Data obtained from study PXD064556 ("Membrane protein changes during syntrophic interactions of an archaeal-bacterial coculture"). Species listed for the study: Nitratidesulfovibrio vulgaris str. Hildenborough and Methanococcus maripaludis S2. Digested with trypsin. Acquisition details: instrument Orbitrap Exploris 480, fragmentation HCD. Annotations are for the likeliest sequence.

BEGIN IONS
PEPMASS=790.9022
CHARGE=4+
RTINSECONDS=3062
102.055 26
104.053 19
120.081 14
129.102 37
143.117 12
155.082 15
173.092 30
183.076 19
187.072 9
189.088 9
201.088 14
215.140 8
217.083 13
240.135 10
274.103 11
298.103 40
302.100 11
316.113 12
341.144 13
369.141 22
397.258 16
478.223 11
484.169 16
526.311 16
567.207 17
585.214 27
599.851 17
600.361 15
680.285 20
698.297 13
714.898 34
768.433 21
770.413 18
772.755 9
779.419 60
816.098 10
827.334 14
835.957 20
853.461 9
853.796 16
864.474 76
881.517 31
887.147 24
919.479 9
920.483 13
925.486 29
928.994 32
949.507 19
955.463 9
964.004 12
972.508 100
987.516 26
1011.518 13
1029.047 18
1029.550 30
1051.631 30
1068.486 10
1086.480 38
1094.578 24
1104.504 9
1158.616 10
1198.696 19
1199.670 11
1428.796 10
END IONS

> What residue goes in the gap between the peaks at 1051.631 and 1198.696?
The step is 147.065; phenylalanine (F) has residue mass 147.068 and matches it.

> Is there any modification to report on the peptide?
None.

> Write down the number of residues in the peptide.
It has 28 residues.

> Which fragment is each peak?
y3 (397.26); y6 (768.43); y7 (881.52); y9 (1051.63); y9^2 (526.31); y10 (1198.70); y10^2 (599.85); y12 (1428.80); y12^2 (714.90); y13^2 (779.42); y14^2 (835.96); y15^2 (864.47); y16^2 (928.99); y17^2 (972.51); y18^2 (1029.05); y19^2 (1094.58); y20^2 (1158.62); y20^3 (772.76); y22^3 (853.46); y23^3 (887.15); y24^3 (925.49); y26^3 (987.52); b2 (201.09); b3 (316.11); b10 (1104.50); y1-H2O (129.10); y13-H2O^2 (770.41); y16-NH3^2 (920.48); y17-NH3^2 (964.00); b2-H2O (183.08); b3-H2O (298.10); b4-H2O (369.14); b5-H2O (484.17); b6-H2O (585.21); b7-H2O (698.30); b8-H2O (827.33); b9-H2O^2 (478.22); b10-H2O (1086.48); a1 (102.06); a2 (173.09); int(AD) (187.07); int(DT-CO) (189.09); int(TI) (215.14); int(DT) (217.08); int(SEG) (274.10); int(DAD) (302.10); imm M (104.05); imm F (120.08); y22^3+i (853.80); y18^2+i (1029.55)

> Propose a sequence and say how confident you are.
EADADTIEKMLSEGIETEFGILNKEHIK (confidence 99%)

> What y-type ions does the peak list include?
y3, y6, y7, y9, y10, y12, y13, y14, y15, y16, y17, y18, y19, y20, y22, y23, y24 and y26.

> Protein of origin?
Valine--tRNA ligase (valS, Q6LZP0, Methanococcus maripaludis), residues 830 to 857.

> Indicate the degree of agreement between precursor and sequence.
With a calculated m/z of 790.8984, the error comes to +4.8 ppm.

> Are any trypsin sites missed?
2, located after K9 and K24.